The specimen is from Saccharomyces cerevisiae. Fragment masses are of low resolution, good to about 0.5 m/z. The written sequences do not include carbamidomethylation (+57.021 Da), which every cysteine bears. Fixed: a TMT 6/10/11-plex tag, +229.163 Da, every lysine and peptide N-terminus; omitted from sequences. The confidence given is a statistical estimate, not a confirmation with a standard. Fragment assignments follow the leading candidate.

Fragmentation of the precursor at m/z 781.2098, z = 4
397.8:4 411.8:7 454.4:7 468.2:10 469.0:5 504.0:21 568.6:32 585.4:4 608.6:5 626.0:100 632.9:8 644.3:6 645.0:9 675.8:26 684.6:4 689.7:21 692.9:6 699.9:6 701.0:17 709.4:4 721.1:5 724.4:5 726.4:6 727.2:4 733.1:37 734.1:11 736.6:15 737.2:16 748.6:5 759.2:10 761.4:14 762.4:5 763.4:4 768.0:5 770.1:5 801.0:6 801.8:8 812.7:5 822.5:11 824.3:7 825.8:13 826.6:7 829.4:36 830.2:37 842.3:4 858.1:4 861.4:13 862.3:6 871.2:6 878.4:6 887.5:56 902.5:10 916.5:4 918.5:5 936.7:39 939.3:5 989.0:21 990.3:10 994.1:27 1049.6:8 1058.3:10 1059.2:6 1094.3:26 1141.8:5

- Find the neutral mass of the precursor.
  Evaluating 4 × (m/z − 1.00728) gives 3120.810 Da.

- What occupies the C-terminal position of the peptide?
  The residue is arginine (R).

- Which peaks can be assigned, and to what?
  701.0 → y10^2+
736.6 → y11^2+
801.0 → y12^2+
829.4 → y13^2+
887.5 → y14^2+
936.7 → y15^2+
994.1 → y16^2+
1094.3 → y18^2+
709.4 → b4
822.5 → b5
468.2 → b6^2+
504.0 → b7^2+
626.0 → b9^2+
675.8 → b10^2+
733.1 → b11^2+
761.4 → b12^2+
825.8 → b13^2+
861.4 → b14^2+
989.0 → b17^2+
568.6 → b8^2+ or a3

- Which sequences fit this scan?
  1. RPLLIIAEDVDGEALAACILNKLR, 0.99